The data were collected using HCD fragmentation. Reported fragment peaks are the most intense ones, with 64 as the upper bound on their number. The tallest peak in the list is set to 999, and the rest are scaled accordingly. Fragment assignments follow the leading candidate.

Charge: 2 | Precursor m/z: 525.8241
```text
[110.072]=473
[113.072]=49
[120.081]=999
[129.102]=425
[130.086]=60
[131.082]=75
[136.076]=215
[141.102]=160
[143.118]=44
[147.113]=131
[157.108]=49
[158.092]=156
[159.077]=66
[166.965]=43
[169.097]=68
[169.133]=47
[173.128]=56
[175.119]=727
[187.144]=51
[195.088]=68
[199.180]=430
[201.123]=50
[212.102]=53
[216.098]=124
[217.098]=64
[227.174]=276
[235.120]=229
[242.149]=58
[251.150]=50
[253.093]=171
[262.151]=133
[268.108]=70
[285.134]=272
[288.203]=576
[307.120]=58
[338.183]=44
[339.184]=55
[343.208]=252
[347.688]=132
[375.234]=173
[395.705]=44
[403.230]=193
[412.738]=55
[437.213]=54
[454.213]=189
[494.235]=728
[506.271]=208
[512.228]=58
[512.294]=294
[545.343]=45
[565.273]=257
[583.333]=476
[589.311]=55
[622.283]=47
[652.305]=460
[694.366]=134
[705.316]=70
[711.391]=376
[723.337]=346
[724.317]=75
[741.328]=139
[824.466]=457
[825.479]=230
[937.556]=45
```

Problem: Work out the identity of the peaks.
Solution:
175.119: y_1
262.151: y_2
375.234: y_3
512.294: y_4
583.333: y_5
711.391: y_6
824.466: y_7
412.738: y_7²⁺
937.556: y_8
227.174: b_2
157.108: y_1-H2O
158.092: y_1-NH3
694.366: y_6-NH3
347.688: y_6-NH3²⁺
199.180: a_2
338.183: int HLS
110.072: Imm-H

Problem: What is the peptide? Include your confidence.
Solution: LLLQAHLSR
Probability correct: 99%

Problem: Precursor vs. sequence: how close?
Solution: m/z calculated: 525.8246. Resulting error: -0.9 ppm.

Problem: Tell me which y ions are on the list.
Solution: y1, y2, y3, y4, y5, y6, y7 and y8.

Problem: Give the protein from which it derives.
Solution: Activating signal cointegrator 1 complex subunit 3 (ASCC3, Q8N3C0), residues 1893 to 1901; number of other genes with the same peptide: 1.

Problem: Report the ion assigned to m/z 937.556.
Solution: m/z 937.556 represents y_8, namely the last 8 residues (LLQAHLSR), charge 1+.